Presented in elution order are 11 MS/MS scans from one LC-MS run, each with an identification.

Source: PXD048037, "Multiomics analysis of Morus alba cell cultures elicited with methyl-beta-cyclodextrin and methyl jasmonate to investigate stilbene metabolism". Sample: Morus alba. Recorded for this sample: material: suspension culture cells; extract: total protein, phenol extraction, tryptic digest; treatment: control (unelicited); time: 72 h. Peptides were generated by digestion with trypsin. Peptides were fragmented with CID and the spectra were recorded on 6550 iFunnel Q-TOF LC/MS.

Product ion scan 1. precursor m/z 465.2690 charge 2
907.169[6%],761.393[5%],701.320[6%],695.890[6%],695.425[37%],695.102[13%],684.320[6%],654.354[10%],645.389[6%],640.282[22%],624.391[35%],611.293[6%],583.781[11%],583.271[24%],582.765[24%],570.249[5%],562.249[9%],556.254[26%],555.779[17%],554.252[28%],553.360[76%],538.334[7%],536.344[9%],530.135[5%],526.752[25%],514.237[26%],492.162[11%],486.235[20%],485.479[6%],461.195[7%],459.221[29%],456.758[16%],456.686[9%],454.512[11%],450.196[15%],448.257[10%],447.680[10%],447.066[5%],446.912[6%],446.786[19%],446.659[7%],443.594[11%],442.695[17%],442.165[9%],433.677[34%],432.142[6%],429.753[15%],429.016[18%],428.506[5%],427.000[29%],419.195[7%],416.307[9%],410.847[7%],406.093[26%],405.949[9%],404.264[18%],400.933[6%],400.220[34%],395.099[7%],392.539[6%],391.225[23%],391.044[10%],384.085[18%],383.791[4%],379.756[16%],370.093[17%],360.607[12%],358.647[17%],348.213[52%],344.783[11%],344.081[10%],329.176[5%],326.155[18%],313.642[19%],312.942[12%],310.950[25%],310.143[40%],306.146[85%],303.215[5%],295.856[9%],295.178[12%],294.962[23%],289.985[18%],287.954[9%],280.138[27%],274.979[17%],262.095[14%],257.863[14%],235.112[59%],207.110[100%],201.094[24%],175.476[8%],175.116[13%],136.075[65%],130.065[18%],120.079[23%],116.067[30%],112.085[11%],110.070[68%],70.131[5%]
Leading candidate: AYAAHLKR 0.99
Matched intensity: 36% | Backbone bonds with an ion: 7 of 7 | Residues whose order the peaks leave open: none
Peak assignments: a2 207.110; b3 306.146; y4 553.360; immonium H 110.070; immonium Y 136.075; b2 235.112; y6++ 348.213; y6 695.425; y5 624.391; internal-AAH 280.138; b5 514.237; p-NH3++ 456.758; y7++ 429.753; y1 175.116; y2 303.215

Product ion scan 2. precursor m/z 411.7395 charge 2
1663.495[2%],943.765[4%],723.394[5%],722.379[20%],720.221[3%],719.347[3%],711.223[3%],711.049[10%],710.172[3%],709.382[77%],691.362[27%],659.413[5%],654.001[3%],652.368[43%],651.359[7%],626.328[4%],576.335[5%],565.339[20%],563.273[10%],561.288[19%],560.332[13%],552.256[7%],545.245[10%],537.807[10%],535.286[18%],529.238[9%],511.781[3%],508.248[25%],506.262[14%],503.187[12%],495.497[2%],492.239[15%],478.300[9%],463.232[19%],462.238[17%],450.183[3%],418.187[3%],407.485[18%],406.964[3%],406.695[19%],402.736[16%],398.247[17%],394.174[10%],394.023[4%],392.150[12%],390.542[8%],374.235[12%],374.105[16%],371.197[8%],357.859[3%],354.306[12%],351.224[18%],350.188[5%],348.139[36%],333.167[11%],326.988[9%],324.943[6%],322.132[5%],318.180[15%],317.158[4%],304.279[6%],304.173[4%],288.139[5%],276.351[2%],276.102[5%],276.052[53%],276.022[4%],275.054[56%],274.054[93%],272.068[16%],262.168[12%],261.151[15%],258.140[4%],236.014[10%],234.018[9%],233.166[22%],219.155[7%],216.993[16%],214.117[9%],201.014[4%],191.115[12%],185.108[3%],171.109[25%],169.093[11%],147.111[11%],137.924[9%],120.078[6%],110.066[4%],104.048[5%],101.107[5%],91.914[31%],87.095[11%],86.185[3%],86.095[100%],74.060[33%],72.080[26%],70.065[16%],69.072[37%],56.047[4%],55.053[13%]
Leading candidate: IGSSFAIK 0.99
Matched intensity: 28% | Backbone bonds with an ion: 7 of 7 | Residues whose order the peaks leave open: none
Peak assignments: immonium L/I 86.095; y7 709.382; y6 652.368; y7-H2O 691.362; b2 171.109; y5 565.339; a6 535.286; p-H2O++ 402.736; b5 492.239; y6-NH3++ 318.180; y1 147.111; b6 563.273; y4 478.300; immonium F 120.078; immonium K 101.107; b3 258.140

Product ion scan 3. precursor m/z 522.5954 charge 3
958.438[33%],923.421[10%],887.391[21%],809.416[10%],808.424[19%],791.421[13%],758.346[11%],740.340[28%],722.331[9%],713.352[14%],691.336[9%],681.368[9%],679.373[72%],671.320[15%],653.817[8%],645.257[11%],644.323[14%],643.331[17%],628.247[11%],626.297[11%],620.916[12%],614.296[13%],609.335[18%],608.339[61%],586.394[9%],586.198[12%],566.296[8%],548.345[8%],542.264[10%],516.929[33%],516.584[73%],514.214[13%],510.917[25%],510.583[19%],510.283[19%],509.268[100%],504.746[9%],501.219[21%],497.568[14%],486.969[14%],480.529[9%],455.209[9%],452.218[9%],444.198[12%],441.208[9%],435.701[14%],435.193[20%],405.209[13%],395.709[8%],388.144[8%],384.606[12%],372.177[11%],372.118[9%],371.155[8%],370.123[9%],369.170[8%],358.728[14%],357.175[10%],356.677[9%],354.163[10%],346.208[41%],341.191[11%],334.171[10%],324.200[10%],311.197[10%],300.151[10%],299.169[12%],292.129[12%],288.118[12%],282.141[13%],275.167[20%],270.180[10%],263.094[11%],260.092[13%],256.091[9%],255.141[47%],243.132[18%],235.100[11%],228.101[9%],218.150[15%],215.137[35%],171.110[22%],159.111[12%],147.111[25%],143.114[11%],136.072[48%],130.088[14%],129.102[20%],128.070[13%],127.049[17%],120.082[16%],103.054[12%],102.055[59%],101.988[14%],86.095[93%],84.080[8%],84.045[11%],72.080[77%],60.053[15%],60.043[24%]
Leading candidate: IEEELGSEAVYAGAK 0.99
Matched intensity: 62% | Backbone bonds with an ion: 13 of 14 | Residues whose order the peaks leave open: I1-E2
Peak assignments: y5 509.268; immonium L/I 86.095; immonium V 72.080; p-H2O+++ 516.584; y7 679.373; y6 608.339; immonium E 102.055; immonium Y 136.072; y5++ 255.141; y4 346.208; a2 215.137; p-NH3+++ 516.929; b9 958.438; b7-H2O 740.340; y1 147.111; immonium S 60.043; internal-LG 171.110; b8 887.391; b4 501.219; y3 275.167; y1-H2O 129.102; y8 808.424; b2 243.132; b6 671.320; y2 218.150; y1-NH3 130.088; b5 614.296; internal-AVYA 405.209; internal-ELG-H2O 282.141; internal-YAG 292.129; internal-SEA 288.118; b3 372.177; b7 758.346; immonium E-H2O 84.045; b3-H2O 354.163; internal-ELG 300.151; y13-NH3++ 653.817; immonium K-NH3 84.080; y8-H2O++ 395.709

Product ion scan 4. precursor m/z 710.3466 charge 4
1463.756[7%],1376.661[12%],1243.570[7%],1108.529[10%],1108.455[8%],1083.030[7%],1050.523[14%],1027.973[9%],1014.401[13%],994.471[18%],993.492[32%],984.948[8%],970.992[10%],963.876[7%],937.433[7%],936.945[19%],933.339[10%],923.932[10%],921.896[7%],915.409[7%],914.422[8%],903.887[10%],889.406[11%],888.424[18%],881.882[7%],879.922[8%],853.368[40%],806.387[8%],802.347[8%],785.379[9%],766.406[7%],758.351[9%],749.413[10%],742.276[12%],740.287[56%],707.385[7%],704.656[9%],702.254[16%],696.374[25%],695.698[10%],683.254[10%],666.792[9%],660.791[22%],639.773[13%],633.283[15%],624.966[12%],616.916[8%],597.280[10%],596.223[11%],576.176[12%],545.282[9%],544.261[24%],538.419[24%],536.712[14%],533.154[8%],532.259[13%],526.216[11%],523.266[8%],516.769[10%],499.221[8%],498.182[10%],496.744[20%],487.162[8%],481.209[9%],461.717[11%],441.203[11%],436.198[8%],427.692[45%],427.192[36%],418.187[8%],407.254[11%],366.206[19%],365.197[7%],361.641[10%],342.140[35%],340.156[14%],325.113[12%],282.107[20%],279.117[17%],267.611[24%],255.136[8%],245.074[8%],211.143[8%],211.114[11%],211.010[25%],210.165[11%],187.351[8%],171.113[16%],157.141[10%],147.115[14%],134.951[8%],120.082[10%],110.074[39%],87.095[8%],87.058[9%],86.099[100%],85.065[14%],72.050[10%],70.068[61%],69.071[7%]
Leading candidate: LPGHTGSVNESVFHPSEPIIGSC[Carbamidomethyl]SSDK 0.90
Matched intensity: 34% | Backbone bonds with an ion: 11 of 26 | Residues whose order the peaks leave open: L1-P2, G3-E10, S11-H14, P15-E17, S24-D26
Peak assignments: immonium P 70.068; y7 740.287; y8 853.368; immonium H 110.074; y8++ 427.192; y6++ 342.140; b19++ 993.492; b10++ 496.744; b18++ 936.945; b17++ 888.424; y1 147.115; y10++ 532.259; b18+++ 624.966; y13 1376.661; y5 596.223; y6 683.254; y17++ 923.932; immonium F 120.082; y7-H2O++ 361.641; b6-H2O 545.282; b2 211.143; b17-NH3++ 879.922; y4 436.198; y4-H2O 418.187; y17-NH3++ 915.409

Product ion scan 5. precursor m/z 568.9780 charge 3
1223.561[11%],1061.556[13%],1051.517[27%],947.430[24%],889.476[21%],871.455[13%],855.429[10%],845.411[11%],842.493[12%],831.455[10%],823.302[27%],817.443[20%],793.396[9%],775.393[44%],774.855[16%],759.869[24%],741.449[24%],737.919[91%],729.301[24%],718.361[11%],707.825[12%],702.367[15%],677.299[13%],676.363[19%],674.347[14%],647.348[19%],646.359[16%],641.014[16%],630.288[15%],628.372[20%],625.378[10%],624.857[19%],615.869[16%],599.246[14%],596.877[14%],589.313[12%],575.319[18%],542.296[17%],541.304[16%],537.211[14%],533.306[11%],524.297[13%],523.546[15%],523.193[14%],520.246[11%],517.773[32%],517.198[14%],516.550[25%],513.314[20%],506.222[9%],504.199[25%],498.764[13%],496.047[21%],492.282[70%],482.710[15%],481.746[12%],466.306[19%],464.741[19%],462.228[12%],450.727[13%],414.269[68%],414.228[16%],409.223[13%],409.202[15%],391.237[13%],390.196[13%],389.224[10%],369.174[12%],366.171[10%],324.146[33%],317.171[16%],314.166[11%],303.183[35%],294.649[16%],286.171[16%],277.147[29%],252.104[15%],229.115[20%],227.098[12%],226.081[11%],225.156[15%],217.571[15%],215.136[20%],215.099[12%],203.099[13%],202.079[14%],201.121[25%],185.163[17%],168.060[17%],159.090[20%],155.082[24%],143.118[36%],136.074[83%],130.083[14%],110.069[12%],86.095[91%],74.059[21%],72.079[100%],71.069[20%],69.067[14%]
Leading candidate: VAVGDVIYIEANSGAVK 0.90
Matched intensity: 22% | Backbone bonds with an ion: 7 of 16 | Residues whose order the peaks leave open: V1-V3, G4-V6, I7-Y8, N12-V16
Peak assignments: immonium V 72.079; immonium L/I 86.095; immonium Y 136.074; y8 775.393; a2 143.118; y1++ 74.059; b8 817.443; y6 575.319; y7 646.359; b6 541.304; y9-NH3 871.455; y14++ 718.361

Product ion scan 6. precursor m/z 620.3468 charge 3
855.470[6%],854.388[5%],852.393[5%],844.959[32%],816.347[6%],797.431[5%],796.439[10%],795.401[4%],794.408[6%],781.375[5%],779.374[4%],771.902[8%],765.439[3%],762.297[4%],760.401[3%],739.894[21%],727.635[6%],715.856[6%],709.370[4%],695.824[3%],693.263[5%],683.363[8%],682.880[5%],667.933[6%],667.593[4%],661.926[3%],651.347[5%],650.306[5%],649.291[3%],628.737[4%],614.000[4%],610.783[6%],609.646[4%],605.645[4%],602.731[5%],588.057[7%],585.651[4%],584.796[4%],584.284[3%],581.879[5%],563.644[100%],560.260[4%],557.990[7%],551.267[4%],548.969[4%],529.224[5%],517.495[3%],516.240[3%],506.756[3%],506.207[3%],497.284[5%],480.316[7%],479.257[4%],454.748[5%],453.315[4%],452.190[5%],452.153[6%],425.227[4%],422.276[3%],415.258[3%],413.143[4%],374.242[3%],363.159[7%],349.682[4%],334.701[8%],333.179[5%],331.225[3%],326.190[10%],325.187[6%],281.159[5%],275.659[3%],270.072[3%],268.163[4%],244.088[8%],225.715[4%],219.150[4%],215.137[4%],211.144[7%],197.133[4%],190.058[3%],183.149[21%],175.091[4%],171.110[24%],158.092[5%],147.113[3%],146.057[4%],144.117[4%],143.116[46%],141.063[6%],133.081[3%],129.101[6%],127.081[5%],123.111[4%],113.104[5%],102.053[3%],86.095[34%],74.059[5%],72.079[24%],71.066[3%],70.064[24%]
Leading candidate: GLPLNATATLLENEFKK 0.99
Matched intensity: 44% | Backbone bonds with an ion: 8 of 16 | Residues whose order the peaks leave open: G1-L2, A6-L11, N13-E14, F15-K16
Peak assignments: y15+++ 563.644; a2 143.116; immonium L/I 86.095; y15++ 844.959; b2 171.110; immonium P 70.064; y13++ 739.894; y14++ 796.439; y1-H2O 129.101; y6 794.408; internal-PLN 325.187; y1++ 74.059; y5++ 333.179; y12++ 682.880; b3 268.163; y3 422.276; y1 147.113

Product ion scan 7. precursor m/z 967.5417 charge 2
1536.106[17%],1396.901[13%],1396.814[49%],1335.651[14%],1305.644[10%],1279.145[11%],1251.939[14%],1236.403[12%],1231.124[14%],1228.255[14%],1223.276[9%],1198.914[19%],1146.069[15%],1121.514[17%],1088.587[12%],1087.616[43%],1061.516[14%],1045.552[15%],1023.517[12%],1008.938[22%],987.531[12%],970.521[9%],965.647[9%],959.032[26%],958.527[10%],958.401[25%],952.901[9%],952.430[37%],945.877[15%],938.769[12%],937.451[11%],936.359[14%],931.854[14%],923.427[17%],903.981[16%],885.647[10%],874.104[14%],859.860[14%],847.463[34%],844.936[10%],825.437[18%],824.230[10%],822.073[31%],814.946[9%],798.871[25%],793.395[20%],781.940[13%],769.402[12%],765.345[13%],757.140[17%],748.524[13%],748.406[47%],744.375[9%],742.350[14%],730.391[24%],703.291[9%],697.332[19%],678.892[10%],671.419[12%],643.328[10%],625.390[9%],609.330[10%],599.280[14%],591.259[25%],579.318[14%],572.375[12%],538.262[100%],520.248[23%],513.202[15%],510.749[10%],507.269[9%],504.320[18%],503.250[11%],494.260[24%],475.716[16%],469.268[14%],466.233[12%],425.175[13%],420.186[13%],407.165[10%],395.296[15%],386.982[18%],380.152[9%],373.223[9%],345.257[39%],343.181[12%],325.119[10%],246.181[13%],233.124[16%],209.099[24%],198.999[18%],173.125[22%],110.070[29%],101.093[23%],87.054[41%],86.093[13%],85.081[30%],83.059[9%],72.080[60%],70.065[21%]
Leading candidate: HADTLPIVPGFDVAGVVVK 0.90
Matched intensity: 29% | Backbone bonds with an ion: 6 of 18 | Residues whose order the peaks leave open: H1-T4, P6-I7, P9-V13, A14-V17, V18-K19
Peak assignments: b5 538.262; immonium V 72.080; y14 1396.814; b7 748.406; y11 1087.616; b8 847.463; immonium H 110.070; p-NH3++ 959.032; b7-H2O 730.391; b5-H2O 520.248; immonium P 70.065; y2 246.181; b4 425.175; y6 572.375; p-H2O++ 958.527; b4-H2O 407.165

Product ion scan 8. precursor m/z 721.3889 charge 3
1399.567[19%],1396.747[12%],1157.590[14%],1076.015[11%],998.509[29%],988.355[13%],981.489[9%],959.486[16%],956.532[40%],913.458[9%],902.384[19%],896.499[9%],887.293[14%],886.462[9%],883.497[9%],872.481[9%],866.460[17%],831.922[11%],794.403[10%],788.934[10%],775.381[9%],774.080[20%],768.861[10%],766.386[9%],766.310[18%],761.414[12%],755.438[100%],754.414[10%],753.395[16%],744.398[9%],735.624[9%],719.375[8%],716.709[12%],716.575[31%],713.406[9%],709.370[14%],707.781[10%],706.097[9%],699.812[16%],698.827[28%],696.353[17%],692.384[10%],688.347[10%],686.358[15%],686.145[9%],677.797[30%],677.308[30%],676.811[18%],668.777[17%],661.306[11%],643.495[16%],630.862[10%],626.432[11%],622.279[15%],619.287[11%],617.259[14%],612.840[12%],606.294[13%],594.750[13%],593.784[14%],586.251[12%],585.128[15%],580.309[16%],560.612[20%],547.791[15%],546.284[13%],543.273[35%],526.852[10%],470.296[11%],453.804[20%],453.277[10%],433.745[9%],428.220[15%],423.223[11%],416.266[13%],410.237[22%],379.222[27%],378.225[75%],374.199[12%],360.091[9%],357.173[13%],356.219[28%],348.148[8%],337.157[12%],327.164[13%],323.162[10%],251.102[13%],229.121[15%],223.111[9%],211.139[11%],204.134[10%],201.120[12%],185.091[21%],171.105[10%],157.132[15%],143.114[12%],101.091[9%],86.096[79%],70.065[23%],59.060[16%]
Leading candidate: SYPIYIGSGLLDQPELLQR 0.90
Matched intensity: 33% | Backbone bonds with an ion: 7 of 18 | Residues whose order the peaks leave open: S1-Y2, P3-G7, S8-G9, P14-L16, L17-R19
Peak assignments: y6 755.438; immonium L/I 86.096; y6++ 378.225; y17++ 956.532; y8 998.509; internal-ELL 356.219; immonium P 70.065; y7-NH3 866.460; y9-NH3++ 547.791; internal-LDQ 357.173; y3 416.266; b2 251.102; b5-H2O 606.294; y10++ 612.840; y14-NH3++ 761.414; b7 794.403; a2 223.111; y8-NH3 981.489; y7-NH3++ 433.745; y7 883.497; b6-H2O 719.375

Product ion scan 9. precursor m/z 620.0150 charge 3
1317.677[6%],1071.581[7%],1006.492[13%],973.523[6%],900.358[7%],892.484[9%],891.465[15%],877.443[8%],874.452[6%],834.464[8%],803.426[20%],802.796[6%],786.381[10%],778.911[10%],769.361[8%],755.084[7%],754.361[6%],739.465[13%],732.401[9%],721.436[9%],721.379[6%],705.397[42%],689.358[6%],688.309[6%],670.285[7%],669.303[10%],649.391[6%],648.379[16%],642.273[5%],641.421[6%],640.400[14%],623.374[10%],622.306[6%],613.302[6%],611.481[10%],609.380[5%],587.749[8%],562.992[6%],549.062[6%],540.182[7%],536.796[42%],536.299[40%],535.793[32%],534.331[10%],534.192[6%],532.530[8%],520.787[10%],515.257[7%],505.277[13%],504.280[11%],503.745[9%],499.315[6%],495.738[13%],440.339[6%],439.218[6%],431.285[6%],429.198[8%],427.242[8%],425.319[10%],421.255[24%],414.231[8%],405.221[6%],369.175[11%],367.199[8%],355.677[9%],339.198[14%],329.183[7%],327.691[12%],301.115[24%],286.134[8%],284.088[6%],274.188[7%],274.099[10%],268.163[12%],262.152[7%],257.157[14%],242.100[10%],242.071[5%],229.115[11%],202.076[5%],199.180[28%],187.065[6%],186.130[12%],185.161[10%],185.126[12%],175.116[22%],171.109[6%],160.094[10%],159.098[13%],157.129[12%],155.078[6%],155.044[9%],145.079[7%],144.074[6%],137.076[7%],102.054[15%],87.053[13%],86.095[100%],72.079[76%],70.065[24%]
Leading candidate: LLSNLVVLDGEGNLFVR 0.90
Matched intensity: 38% | Backbone bonds with an ion: 10 of 16 | Residues whose order the peaks leave open: L1-V6, G10-E11
Peak assignments: immonium L/I 86.095; immonium V 72.079; y6 705.397; a2 199.180; internal-EGN 301.115; y3 421.255; y1 175.116; y5 648.379; y8 891.465; immonium E 102.054; y2-NH3 257.157; b6 640.400; y9 1006.492; b7 739.465; b6-NH3 623.374; y4 534.331; y9++ 503.745; internal-SNLV 414.231; y2 274.188; y8-NH3 874.452

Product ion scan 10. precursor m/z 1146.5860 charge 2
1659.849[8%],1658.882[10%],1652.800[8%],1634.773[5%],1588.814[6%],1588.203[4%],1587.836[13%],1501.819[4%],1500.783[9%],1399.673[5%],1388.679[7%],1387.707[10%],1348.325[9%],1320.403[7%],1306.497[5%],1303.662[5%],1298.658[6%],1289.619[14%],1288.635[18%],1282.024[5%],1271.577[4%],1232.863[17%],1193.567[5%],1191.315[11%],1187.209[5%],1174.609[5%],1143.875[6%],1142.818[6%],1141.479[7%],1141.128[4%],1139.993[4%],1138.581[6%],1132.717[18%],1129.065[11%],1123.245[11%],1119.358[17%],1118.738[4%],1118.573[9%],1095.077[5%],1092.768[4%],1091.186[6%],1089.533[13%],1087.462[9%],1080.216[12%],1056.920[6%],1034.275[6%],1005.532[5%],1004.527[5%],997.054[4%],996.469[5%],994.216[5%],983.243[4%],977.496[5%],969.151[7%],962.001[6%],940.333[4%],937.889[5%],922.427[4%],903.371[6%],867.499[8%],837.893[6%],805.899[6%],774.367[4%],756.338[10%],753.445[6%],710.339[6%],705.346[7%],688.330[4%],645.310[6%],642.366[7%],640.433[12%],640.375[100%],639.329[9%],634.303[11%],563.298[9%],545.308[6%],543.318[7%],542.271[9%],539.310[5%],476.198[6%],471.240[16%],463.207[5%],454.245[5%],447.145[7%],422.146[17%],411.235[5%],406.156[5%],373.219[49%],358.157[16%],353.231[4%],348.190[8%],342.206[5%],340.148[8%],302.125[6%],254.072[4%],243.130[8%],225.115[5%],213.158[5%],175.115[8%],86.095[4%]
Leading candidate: ELDLYASLVNC[Carbamidomethyl]FNLPGLPTR 0.99
Matched intensity: 43% | Backbone bonds with an ion: 15 of 19 | Residues whose order the peaks leave open: E1-L2, C11-F12, G16-L17, P18-T19
Peak assignments: y6 640.375; y3 373.219; y11 1288.635; internal-NC[Carbamidomethyl]F 422.146; b3 358.157; b4 471.240; y14 1587.836; b5 634.303; y15 1658.882; y12 1387.707; y13 1500.783; b10 1118.573; y1 175.115; b2 243.130; b14 1652.800; b3-H2O 340.148; internal-LYA 348.190; y8 867.499; b6 705.346; y5 543.318; y7 753.445; b14-H2O 1634.773; b9 isotope 1005.532; b9 1004.527; y10 1174.609; b7-H2O 774.367; immonium L/I 86.095

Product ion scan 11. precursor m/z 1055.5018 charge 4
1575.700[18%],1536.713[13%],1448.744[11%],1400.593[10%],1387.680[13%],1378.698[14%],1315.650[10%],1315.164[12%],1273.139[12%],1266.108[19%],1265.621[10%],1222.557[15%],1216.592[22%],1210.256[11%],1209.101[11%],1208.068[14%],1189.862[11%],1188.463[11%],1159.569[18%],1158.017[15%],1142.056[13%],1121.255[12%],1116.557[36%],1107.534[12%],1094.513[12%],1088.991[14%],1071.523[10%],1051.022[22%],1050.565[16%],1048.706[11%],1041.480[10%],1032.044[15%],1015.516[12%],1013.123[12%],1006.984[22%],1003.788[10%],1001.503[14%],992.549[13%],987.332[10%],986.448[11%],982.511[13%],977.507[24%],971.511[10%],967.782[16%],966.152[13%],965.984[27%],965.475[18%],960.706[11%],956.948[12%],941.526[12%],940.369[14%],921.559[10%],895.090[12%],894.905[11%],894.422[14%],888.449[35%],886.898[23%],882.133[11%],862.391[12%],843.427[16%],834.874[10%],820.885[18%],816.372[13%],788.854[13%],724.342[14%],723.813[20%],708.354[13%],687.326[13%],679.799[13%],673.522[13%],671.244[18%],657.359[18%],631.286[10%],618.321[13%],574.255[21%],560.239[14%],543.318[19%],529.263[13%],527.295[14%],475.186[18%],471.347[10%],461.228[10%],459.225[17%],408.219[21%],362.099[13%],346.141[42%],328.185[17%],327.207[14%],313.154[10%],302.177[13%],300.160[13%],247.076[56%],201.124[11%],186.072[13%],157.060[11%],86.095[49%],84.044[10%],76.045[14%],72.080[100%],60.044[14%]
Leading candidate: MDVIDLEDDTIDAEVLNSMAVTNEHFQTALGSSNPSALR 0.90
Matched intensity: 36% | Backbone bonds with an ion: 15 of 38 | Residues whose order the peaks leave open: M1-D2, D8-E14, S18-V21, T22-H25, F26-L30, G31-S33, P35-R39
Peak assignments: immonium V 72.080; b2 247.076; immonium L/I 86.095; b3 346.141; y9 888.449; y18++ isotope 965.984; y23++ 1216.592; b5 574.255; y5 543.318; y6 657.359; y18++ 965.475; y22++ 1159.569; b14 1575.700; b4 459.225; internal-DVI 328.185; y23-NH3++ 1208.068; immonium S 60.044; b7 816.372; b6 687.326; y24++ 1273.139; y18-NH3++ 956.948; y21-NH3++ 1107.534; y14 1448.744; immonium E-H2O 84.044